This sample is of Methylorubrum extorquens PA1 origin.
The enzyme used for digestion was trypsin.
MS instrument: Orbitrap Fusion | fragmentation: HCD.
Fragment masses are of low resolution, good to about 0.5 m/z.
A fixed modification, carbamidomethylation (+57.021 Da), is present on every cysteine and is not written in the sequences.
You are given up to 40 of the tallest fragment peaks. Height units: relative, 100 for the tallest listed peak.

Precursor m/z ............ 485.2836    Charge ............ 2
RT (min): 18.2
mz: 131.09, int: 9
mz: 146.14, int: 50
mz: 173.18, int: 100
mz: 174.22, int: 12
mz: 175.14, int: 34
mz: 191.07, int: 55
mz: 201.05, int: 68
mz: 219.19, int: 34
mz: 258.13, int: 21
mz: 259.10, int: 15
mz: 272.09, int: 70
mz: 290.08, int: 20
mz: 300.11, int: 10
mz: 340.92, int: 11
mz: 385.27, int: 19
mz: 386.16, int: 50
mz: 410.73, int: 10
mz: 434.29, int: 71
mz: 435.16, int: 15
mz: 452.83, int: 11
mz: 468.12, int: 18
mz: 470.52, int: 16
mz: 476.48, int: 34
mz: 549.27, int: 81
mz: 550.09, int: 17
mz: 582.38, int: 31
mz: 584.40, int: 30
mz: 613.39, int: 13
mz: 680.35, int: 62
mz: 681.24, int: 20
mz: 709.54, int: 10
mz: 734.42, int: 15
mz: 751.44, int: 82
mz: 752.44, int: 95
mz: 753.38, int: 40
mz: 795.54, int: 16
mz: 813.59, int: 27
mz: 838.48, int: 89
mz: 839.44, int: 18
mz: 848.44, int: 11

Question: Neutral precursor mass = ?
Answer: 968.553 Da; that is (m/z − 1.00728) times 2.

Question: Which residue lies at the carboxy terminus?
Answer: Arginine, written R.

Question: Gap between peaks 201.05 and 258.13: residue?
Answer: Delta = 57.08; match: glycine (G) (residue mass 57.02).

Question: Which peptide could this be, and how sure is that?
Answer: SIGLGRPGGR (firm, 99%)

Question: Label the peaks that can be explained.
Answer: 175.14 y1 | 386.16 y4 | 300.11 y6^2+ | 385.27 y8^2+ | 201.05 b2 | 258.13 b3 | 584.40 b6 | 795.54 b9 | 173.18 a2 | 272.09 y5^2+ or y3-NH3 | 476.48 precursor-H2O^2+

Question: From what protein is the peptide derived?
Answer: MucR family transcriptional regulator (BK022_02285, A0A1S1PA01), residues 132 to 141.

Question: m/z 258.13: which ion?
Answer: Peak m/z 258.13 -> b3: the first 3 residues (SIG), charge 1+.

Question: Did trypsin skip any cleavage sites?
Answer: Missed cleavages: none.